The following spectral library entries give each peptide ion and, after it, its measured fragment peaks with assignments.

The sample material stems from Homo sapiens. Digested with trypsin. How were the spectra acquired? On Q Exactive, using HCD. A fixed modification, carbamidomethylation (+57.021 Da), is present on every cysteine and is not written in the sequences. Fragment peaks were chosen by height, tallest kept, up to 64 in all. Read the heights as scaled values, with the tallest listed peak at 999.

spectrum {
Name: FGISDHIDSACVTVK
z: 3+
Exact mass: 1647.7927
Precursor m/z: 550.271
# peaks
(103.054 : 44)
(110.071 : 73) (immonium H)
(120.081 : 999) (immonium F)
(129.102 : 118) (y1-H2O)
(130.086 : 77) (y1-NH3)
(133.043 : 28) (immonium C(cam))
(143.118 : 41) (int(GI-CO))
(147.112 : 177) (y1)
(155.117 : 31)
(169.133 : 72)
(171.112 : 20) (int(GI))
(171.149 : 19)
(177.102 : 87) (a2)
(183.113 : 49) (int(IS-H2O))
(197.128 : 52)
(200.139 : 233)
(201.123 : 21) (int(IS))
(205.097 : 98) (b2)
(228.134 : 32)
(246.181 : 60) (y2)
(253.093 : 28) (int(DH))
(260.196 : 96)
(322.114 : 23) (int(SDH-H2O))
(340.125 : 75) (int(SDH))
(343.144 : 18)
(347.228 : 77) (y3)
(400.255 : 126)
(425.213 : 26)
(436.255 : 136)
(446.297 : 24) (y4)
(453.208 : 48) (int(ISDH))
(472.254 : 19)
(482.234 : 31)
(510.230 : 50)
(565.286 : 106) (y10^2)
(568.234 : 24)
(595.318 : 27)
(606.327 : 35) (y5)
(613.329 : 70)
(622.799 : 26) (y11^2)
(623.310 : 44)
(629.295 : 17)
(657.303 : 48) (b6)
(666.315 : 142) (y12^2)
(675.380 : 117)
(677.362 : 22) (y6)
(722.856 : 69) (y13^2)
(738.339 : 27)
(742.361 : 36) (y14-H2O^2)
(751.367 : 254) (y14^2)
(764.395 : 67) (y7)
(774.448 : 52)
(841.439 : 310)
(871.501 : 201)
(879.421 : 249) (y8)
(896.406 : 33)
(900.389 : 33)
(954.523 : 41)
(992.505 : 131) (y9)
(1056.438 : 36)
(1129.566 : 21) (y10)
(1155.509 : 27)
(1238.542 : 34)
(1256.554 : 22)
}
ID confidence: 0.99

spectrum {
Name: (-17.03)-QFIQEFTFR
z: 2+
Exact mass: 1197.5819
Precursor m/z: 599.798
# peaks
(101.071 : 157) (immonium Q)
(102.055 : 18) (immonium E)
(116.825 : 12)
(120.081 : 253) (immonium F)
(129.102 : 18)
(131.118 : 90)
(142.061 : 13)
(147.113 : 13)
(158.092 : 20) (y1-NH3)
(175.119 : 267) (y1)
(190.097 : 13)
(195.076 : 15)
(212.103 : 15)
(213.087 : 16)
(216.123 : 13)
(221.128 : 49) (int(FT-CO))
(225.123 : 20)
(230.113 : 12) (int(QE-CO))
(231.112 : 151) (a2)
(233.164 : 13)
(240.098 : 57) (int(QE-H2O))
(241.081 : 91)
(242.149 : 178) (int(IQ))
(243.116 : 21)
(243.133 : 19)
(249.123 : 38) (int(FT))
(258.108 : 200) (int(QE))
(259.108 : 63) (b2)
(276.651 : 14) (y4-H2O^2)
(285.655 : 14) (y4^2)
(298.103 : 17)
(303.885 : 68)
(305.161 : 73) (y2-NH3)
(322.187 : 238) (y2)
(344.196 : 125) (a3)
(354.166 : 13)
(371.192 : 40) (int(IQE))
(372.191 : 189) (b3)
(388.149 : 15)
(389.217 : 50) (int(FIQ))
(396.193 : 47) (int(FTF))
(405.172 : 16)
(405.200 : 330) (y6-H2O^2)
(423.234 : 391) (y3)
(442.276 : 14)
(471.185 : 48)
(489.198 : 23)
(500.249 : 43) (b4)
(552.291 : 23) (y4-H2O)
(553.277 : 20) (y4-NH3)
(570.302 : 764) (y4)
(629.291 : 51) (b5)
(681.335 : 105) (y5-H2O)
(682.327 : 19)
(699.274 : 25)
(699.344 : 999) (y5)
(766.350 : 16)
(791.382 : 15)
(792.367 : 60)
(809.392 : 88) (y6-H2O)
(810.376 : 519) (y6-NH3)
(827.402 : 883) (y6)
(905.449 : 17)
(940.487 : 50) (y7)
}
ID confidence: 0.99